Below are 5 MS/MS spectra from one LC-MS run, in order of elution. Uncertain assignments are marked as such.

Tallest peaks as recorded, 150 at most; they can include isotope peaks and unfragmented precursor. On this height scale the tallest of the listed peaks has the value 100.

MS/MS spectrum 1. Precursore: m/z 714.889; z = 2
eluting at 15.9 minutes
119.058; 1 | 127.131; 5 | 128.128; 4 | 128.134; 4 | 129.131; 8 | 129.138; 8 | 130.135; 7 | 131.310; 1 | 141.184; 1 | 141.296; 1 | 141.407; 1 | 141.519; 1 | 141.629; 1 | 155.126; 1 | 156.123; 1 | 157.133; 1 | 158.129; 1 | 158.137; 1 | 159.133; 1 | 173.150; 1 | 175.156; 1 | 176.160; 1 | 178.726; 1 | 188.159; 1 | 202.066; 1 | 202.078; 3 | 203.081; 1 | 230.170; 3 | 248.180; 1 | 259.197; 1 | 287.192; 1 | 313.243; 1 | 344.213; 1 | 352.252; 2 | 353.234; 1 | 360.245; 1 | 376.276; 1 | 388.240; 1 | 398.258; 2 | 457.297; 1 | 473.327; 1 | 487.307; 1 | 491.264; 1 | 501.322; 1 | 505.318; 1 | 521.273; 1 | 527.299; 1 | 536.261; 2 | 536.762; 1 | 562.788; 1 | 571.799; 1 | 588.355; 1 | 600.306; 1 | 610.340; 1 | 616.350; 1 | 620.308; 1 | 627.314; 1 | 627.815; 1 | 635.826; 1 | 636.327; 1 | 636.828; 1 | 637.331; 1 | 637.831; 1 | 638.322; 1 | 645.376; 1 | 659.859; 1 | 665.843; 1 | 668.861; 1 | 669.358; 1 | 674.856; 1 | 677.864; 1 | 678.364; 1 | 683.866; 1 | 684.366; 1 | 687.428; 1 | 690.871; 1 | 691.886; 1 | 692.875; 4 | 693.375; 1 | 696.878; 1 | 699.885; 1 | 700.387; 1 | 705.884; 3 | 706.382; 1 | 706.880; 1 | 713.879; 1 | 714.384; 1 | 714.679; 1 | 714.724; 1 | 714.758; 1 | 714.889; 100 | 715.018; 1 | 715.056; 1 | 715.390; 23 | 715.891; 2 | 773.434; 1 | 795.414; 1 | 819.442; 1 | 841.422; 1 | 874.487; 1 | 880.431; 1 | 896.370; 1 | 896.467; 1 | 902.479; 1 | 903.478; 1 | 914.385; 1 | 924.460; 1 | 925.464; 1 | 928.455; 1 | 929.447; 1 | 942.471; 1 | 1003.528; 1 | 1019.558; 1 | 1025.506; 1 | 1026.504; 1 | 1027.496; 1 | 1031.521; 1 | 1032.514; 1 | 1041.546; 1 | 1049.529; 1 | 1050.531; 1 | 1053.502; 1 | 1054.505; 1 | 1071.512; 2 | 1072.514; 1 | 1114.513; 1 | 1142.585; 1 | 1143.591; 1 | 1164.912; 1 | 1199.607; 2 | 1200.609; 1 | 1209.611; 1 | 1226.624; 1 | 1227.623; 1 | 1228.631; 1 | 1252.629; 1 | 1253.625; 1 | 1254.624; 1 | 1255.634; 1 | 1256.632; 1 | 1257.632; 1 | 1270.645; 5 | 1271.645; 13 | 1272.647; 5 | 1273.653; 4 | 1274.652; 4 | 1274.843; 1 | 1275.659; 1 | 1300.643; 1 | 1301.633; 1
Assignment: [TMT6plex]-GTISGQEEK[TMT6plex] and a sodium ion in place of a proton (+21.982 Da), position not fixed by the fragments
Est. probability: 0.90
Assigned peaks: precursor^2 714.889, precursor^2 13C 715.390, tag reporter 129.138, tag reporter 129.131, tag reporter 130.135, tag reporter 127.131, tag reporter 128.128, tag reporter 128.134, intact tag 230.170, precursor-18^2 705.884, precursor^2 13C2 715.891, precursor-18^2 13C 706.382, y1 376.276, y2 527.299, b8 1053.502, b7 902.479, y6 928.455, y8 1142.585, a8 1025.506, b2 388.240, b1 287.192, y7 1041.546, y5 841.422, b3 501.322, b6 773.434, b4 588.355, b8 13C 1054.505, y7^2 521.273, a2 360.245, a7 874.487, y8 13C 1143.591, a3 473.327, y8-18^2 562.788, precursor-18^2 13C2 706.880, a8 13C 1026.504, b7 13C 903.478, y8^2 571.799, a1 259.197, b5 645.376

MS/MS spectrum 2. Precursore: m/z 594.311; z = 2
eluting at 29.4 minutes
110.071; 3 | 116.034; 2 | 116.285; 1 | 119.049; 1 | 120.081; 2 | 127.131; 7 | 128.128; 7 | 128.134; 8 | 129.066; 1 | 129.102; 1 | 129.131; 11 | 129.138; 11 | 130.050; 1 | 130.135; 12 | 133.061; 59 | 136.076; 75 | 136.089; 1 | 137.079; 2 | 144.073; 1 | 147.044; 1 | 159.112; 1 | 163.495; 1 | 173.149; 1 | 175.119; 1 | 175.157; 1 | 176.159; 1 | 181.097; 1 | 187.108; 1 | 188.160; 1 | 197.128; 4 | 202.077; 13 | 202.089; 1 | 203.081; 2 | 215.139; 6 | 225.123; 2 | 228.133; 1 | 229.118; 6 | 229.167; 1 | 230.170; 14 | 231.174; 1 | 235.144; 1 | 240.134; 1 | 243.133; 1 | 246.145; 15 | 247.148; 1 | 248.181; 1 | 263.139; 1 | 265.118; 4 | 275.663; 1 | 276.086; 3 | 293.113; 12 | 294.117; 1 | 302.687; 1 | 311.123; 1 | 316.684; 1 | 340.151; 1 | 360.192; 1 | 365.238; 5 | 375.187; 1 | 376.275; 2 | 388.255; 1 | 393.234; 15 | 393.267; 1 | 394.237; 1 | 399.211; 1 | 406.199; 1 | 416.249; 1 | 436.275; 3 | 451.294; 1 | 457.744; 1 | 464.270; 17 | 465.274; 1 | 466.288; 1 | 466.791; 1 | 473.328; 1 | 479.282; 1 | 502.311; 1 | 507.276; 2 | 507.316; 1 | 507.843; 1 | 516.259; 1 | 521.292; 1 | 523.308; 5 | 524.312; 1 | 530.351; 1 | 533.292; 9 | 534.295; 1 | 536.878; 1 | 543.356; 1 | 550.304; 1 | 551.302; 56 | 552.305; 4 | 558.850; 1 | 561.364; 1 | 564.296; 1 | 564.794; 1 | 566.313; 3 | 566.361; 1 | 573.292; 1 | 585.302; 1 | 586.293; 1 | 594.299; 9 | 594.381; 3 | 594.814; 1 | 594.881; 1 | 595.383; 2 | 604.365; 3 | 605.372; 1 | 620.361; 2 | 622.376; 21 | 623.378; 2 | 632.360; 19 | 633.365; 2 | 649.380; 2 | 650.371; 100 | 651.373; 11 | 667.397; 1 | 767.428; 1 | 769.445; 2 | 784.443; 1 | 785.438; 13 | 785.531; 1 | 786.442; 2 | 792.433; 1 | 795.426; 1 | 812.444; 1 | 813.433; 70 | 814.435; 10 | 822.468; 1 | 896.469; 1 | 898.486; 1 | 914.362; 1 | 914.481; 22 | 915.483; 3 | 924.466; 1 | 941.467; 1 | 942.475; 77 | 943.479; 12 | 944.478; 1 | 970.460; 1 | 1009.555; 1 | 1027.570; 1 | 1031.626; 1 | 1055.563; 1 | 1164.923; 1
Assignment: [TMT6plex]-YASVYEIN
Est. probability: 0.99
Share of listed intensity explained: 89% | Bond coverage: 7 of 7
Assigned peaks: b4 650.371, b6 942.475, Imm-Y 136.076, b5 813.433, y1 133.061, b3 551.302, a6 914.481, a4 622.376, b4-18 632.360, b2 464.270, y2 246.145, b1 393.234, intact tag 230.170, a5 785.438, b6 13C 943.479, tag reporter 130.135, internal-YE 293.113, tag reporter 129.131, tag reporter 129.138, b4 13C 651.373, b5 13C 814.435, b3-18 533.292, tag reporter 128.134, tag reporter 128.128, tag reporter 127.131, y2-17 229.118, internal-EI-28 215.139, a3 523.308, a1 365.238, b3 13C 552.305, internal-YE-28 265.118, a6 13C 915.483, a2 436.275, a4 13C 623.378, Imm-Y 13C 137.079, a5 13C 786.442, internal-EI-18 225.123, y1-17 116.034, b4-18 13C 633.365, b2 13C 465.274, internal-EI 243.133, b1 13C 394.237, b5-18 795.426, a7 1027.570, b7 1055.563, internal-VY 263.139, b3-18 13C 534.295, internal-VY-28 235.144, intact tag 13C 231.174, b6-18 924.466, b6 13C2 944.478, y2 13C 247.148, precursor-18^2 585.302, internal-SV 187.108, internal-YE 13C 294.117, y3 375.187, internal-SV-28 159.112, y2-18 228.133, internal-YEI 406.199, a3 13C 524.312

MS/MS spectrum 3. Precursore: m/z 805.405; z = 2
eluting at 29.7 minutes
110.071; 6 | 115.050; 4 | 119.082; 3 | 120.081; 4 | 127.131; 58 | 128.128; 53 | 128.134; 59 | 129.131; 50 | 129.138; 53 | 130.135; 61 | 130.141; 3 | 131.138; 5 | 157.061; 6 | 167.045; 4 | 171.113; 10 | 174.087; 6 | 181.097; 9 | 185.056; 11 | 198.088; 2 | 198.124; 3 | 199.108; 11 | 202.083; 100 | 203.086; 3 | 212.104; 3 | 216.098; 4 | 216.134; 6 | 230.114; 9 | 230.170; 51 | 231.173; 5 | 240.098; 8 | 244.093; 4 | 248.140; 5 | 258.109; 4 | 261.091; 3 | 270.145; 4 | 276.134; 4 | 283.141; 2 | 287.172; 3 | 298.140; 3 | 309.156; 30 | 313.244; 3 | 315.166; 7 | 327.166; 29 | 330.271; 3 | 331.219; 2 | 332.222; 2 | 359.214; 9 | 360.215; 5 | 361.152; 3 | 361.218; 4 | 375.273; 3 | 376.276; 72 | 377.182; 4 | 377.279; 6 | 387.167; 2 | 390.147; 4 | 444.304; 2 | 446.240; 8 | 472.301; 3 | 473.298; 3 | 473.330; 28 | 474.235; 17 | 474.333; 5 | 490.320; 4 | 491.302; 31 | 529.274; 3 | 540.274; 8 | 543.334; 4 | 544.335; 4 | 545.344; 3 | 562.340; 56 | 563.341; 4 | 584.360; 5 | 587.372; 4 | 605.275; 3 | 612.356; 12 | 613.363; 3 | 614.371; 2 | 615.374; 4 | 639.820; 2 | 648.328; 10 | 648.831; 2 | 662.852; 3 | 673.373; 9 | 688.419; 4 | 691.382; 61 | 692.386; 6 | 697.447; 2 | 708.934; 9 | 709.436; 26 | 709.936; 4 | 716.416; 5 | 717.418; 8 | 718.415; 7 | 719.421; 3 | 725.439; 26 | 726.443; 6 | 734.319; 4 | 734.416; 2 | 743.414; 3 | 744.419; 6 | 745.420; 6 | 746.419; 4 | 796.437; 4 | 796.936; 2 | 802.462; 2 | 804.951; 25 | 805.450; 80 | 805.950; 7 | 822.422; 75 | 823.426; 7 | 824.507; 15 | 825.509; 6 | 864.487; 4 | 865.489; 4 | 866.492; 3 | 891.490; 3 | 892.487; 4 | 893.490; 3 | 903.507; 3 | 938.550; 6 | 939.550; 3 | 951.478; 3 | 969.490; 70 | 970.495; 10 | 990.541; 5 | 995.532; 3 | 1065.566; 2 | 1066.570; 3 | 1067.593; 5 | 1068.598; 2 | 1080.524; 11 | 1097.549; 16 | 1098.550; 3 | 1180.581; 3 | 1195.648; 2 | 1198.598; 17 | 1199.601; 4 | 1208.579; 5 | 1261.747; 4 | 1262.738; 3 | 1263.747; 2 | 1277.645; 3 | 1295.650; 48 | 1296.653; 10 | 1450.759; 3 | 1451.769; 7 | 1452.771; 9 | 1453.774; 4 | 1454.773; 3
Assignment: SNIPTQFMEADK[TMT6plex]
Est. probability: 0.99
Share of listed intensity explained: 69% | Bond coverage: 10 of 11
Assigned peaks: b2 202.083, y5 822.422, y1 376.276, y6 969.490, tag reporter 130.135, y4 691.382, tag reporter 128.134, tag reporter 127.131, y3 562.340, tag reporter 128.128, tag reporter 129.138, intact tag 230.170, tag reporter 129.131, y9 1295.650, y2 491.302, internal-PTQ-18 309.156, internal-PTQ 327.166, y8 1198.598, internal-PTQF 474.235, y7 1097.549, y7-17 1080.524, internal-PT 199.108, b2-17 185.056, y6 13C 970.495, y9 13C 1296.653, y9^2 648.328, internal-PT-28 171.113, internal-TQ 230.114, internal-PT-18 181.097, y4-18 673.373, y7-18^2 540.274, y5 13C 823.426, b3 315.166, a2 174.087, y4 13C 692.386, y1 13C 377.279, internal-QF-28 248.140, tag reporter 131.138, intact tag 13C 231.173, internal-QF 276.134, internal-TQF 377.182, y3 13C 563.341, y3-18 544.335, internal-PTQFME 734.319, y8 13C 1199.601, Imm-F 120.081, y6-18 951.478, a3 287.172, y9-18 1277.645, tag reporter 130.141, y7 13C 1098.550, b2 13C 203.086, internal-PTQFM 605.275, b3-17 298.140, internal-ME 261.091, y8-18 1180.581, internal-TQ-18 212.104, y9^2 13C 648.831, y9-17^2 639.820

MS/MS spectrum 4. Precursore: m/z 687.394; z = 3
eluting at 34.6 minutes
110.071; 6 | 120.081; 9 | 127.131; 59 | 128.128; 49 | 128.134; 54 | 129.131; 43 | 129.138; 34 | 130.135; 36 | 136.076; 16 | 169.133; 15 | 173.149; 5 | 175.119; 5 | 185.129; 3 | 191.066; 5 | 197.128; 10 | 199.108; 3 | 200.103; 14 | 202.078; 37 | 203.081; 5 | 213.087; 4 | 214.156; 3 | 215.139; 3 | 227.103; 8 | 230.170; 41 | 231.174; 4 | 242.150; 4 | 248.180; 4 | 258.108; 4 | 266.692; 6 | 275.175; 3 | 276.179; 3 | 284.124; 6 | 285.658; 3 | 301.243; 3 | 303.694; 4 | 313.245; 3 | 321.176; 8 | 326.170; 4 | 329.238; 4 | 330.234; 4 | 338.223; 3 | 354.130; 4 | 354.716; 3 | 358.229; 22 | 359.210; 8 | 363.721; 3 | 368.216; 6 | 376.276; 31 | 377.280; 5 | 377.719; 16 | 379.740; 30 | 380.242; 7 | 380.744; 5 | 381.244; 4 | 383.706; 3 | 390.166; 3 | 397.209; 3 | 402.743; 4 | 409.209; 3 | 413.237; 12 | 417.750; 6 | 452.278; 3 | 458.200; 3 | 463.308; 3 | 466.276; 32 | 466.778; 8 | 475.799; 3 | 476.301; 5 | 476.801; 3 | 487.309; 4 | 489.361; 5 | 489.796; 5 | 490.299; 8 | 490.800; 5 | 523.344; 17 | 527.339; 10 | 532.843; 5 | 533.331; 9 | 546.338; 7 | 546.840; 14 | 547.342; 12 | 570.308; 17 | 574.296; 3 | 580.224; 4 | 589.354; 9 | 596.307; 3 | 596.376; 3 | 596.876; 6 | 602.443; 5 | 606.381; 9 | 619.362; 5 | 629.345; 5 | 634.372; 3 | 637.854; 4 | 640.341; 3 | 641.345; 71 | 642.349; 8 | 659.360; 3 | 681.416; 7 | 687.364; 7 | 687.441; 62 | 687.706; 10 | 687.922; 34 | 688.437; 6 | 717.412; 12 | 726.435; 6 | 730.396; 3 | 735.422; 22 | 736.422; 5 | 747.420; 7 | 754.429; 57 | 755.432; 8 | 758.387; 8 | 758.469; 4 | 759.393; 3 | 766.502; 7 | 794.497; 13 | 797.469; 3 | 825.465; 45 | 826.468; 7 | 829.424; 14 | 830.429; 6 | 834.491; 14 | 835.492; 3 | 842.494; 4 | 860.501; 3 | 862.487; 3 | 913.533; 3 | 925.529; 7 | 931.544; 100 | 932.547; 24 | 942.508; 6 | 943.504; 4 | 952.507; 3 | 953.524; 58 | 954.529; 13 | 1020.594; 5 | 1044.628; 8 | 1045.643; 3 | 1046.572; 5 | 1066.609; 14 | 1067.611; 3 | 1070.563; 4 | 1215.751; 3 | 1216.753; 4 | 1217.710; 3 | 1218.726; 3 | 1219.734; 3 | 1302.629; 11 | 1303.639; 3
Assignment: [TMT6plex]-QPDAIAQLPIEMFK[TMT6plex] at M+1
Est. probability: 0.99
Share of listed intensity explained: 43% | Bond coverage: 9 of 13
Assigned peaks: b4 641.345, tag reporter 127.131, b7 953.524, b5 754.429, tag reporter 128.134, tag reporter 128.128, b6 825.465, tag reporter 129.131, intact tag 230.170, tag reporter 130.135, tag reporter 129.138, y1 376.276, b1 358.229, y2 523.344, b3 570.308, b8 1066.609, b7 13C 954.529, Imm-F 120.081, b4 13C 642.349, b5 13C 755.432, a7 925.529, b6 13C 826.468, internal-PDA 284.124, a5 726.435, y1 13C 377.280, a1 330.234, intact tag 13C 231.174, b8 13C 1067.611, internal-PDAIAQ 596.307, internal-PDAI 397.209, a6 797.469, y4-17^2 383.706

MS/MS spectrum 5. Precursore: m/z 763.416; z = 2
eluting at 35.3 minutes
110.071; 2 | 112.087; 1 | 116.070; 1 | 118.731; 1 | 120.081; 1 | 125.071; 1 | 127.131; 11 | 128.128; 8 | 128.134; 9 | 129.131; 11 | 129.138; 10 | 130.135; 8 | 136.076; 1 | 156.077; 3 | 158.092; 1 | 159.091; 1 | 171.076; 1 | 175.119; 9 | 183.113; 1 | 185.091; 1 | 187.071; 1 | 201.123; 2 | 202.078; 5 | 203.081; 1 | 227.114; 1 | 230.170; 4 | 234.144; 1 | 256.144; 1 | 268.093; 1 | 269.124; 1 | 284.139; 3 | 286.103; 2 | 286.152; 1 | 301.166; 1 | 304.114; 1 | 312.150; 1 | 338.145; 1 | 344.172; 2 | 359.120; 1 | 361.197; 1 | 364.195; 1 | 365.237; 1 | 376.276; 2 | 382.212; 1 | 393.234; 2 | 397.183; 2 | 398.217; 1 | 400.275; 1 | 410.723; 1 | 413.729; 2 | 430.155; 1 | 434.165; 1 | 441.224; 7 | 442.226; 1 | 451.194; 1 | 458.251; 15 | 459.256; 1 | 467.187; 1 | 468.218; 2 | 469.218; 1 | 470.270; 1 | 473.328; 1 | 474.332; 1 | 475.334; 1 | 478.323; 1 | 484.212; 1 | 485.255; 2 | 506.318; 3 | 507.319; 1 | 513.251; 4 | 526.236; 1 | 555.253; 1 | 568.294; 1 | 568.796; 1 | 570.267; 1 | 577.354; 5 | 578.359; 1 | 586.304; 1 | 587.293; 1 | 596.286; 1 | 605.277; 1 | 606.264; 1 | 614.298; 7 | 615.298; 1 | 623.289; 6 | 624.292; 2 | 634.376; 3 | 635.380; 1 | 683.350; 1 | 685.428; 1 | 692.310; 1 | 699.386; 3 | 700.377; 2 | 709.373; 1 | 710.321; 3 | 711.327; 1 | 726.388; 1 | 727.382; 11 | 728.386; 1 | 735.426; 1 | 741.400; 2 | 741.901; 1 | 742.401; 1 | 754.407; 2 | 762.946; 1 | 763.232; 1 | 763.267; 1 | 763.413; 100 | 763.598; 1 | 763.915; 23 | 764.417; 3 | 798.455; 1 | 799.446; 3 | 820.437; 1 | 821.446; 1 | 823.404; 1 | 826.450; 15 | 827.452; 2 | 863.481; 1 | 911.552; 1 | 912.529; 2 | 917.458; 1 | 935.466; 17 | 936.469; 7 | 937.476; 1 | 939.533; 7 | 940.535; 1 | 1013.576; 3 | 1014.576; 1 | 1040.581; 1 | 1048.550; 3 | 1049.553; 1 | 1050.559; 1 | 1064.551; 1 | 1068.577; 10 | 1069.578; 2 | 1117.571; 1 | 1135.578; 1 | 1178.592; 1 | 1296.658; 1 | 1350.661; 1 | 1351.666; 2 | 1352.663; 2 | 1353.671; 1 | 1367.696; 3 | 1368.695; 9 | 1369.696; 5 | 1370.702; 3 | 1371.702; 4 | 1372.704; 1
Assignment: [TMT6plex]-DGE[Dehydrated]TIVIEPWR
Est. probability: 0.45
Close rivals: [TMT6plex]-D[Dehydrated]GETIVIEPWR, 0.45
Assigned peaks, taking the likeliest candidate: precursor^2 763.413, precursor^2 13C 763.915, b6 826.450, y3 458.251, b5 727.382, tag reporter 127.131, tag reporter 129.131, b8 1068.577, tag reporter 129.138, tag reporter 128.134, y1 175.119, tag reporter 130.135, tag reporter 128.128, b4 614.298, y3-17 441.224, b7 939.533, intact tag 230.170, b3 513.251, y8 1013.576, a5 699.386, y6 799.446, precursor^2 13C2 764.417, internal-PW 284.139, y2-17 344.172, y5 700.377, y7 912.529, a3 485.255, precursor-18^2 754.407, b6 13C 827.452, b8 13C 1069.578, internal-PW-28 256.144, y4 587.293, a6 798.455, y4-17 570.267, a4 586.304, y3 13C 459.256, Imm-W 159.091, y1-17 158.092, b7 13C 940.535, b5 13C 728.386, a8 1040.581, b4-18 596.286, y8 13C 1014.576, Imm-R-17 112.087, b5-18 709.373, y5-17 683.350, y3-17 13C 442.226, y2 361.197, b4 13C 615.298

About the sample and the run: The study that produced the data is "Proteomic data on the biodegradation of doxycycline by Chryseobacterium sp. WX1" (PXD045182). The specimen is from Chryseobacterium sp. P567. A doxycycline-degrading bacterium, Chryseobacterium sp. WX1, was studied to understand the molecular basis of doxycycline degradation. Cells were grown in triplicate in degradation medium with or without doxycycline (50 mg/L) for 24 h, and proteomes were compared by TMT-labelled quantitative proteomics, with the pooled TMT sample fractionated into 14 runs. Sample details: strain: WX1; material: cells; time: 24 h; medium: doxycycline degradation medium. For digestion, trypsin was used. Fragmentation: HCD; instrument: Orbitrap Exploris 480.